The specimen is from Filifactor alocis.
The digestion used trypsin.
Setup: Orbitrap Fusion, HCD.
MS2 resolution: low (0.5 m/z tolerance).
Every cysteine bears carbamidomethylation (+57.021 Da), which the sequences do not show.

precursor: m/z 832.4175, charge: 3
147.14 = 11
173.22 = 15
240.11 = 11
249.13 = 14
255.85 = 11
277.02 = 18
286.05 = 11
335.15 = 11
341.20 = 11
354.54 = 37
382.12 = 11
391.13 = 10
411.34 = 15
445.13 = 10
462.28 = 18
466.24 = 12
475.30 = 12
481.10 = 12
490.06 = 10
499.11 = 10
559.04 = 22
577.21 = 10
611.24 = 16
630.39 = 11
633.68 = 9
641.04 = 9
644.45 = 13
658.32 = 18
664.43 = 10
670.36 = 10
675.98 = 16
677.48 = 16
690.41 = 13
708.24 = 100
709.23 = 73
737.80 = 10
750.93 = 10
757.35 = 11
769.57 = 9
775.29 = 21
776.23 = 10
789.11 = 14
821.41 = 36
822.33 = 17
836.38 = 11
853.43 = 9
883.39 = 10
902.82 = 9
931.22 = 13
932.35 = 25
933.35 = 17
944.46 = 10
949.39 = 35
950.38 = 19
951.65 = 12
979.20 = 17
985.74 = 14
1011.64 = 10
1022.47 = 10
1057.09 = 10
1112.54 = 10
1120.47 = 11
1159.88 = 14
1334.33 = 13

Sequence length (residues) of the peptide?
It has 24 residues.

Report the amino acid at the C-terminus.
That is lysine (K).

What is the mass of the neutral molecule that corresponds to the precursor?
Evaluating 3 × (m/z − 1.00728) gives 2494.231 Da.

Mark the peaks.
| m/z | ion |
|---|---|
| 147.14 | y(1) +K |
| 335.15 | y(3) +TS |
| 611.24 | y(5) +M[Oxidation]E |
| 708.24 | y(6) +P |
| 354.54 | y(6)^2 |
| 821.41 | y(7) +L |
| 411.34 | y(7)^2 |
| 949.39 | y(8) +Q |
| 475.30 | y(8)^2 |
| 277.02 | b(2) +FE |
| 391.13 | b(4) +GG |
| 490.06 | b(5) +V |
| 577.21 | b(6) +S |
| 775.29 | b(8) +VV |
| 932.35 | y(8)-NH3 |
| 757.35 | b(8)-H2O |
| 249.13 | a(2) |
| 776.23 | b(8)+i |
| 822.33 | y(7)+i |
| 933.35 | y(8)-NH3+i |
| 950.38 | y(8)+i |

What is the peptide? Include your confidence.
FEGGVSVVLDASTNGIQLPM[Oxidation]ETSK
Estimated probability: 99%

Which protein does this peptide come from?
Basic membrane protein (HMPREF0389_01008, D6GQN3), residues 301 to 324.